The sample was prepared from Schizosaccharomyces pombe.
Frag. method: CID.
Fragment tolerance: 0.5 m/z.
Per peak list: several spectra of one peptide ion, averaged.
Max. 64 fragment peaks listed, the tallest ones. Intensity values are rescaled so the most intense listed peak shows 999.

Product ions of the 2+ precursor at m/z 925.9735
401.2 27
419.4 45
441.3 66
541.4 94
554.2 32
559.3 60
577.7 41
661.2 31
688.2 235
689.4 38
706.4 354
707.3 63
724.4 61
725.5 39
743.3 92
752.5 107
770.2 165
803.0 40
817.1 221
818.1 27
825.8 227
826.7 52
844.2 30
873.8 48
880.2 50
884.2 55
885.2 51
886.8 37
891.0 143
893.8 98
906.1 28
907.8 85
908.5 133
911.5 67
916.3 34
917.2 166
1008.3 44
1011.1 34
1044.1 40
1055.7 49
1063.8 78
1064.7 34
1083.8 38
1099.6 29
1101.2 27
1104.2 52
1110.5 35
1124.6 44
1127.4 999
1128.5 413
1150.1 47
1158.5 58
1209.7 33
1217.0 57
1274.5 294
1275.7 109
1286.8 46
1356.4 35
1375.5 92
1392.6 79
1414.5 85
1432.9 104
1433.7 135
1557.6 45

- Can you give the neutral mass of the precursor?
  1849.932 Da [(m/z − 1.00728) × 2].

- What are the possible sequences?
  SIFAGTFPLFSEIM[Oxidation]FK (high, 99%)

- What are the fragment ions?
  401.2  b4-H2O
554.2  y4
688.2  y11^2
706.4  b7-H2O
707.3  b7-H2O M+1
743.3  y13-H2O^2
752.5  y13^2
770.2  y6
825.8  y14^2
916.3  b9-H2O
917.2  y7
1110.5  y9-NH3
1127.4  y9
1128.5  y9 M+1
1274.5  y10
1275.7  y10 M+1
1375.5  y11
1392.6  b13-H2O
1414.5  y12-H2O
1557.6  b14

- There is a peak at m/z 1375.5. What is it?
  m/z 1375.5 is y11: the last 11 residues (TFPLFSEIMFK), charge 1+.

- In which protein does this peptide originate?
  Uncharacterized MFS-type transporter C947.06c (SPBC947.06c, O43081), residues 440 to 455.

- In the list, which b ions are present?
  b14.

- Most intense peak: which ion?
  m/z: 1127.4 | Ion: y9 | Description: the last 9 residues (PLFSEIMFK), charge 1+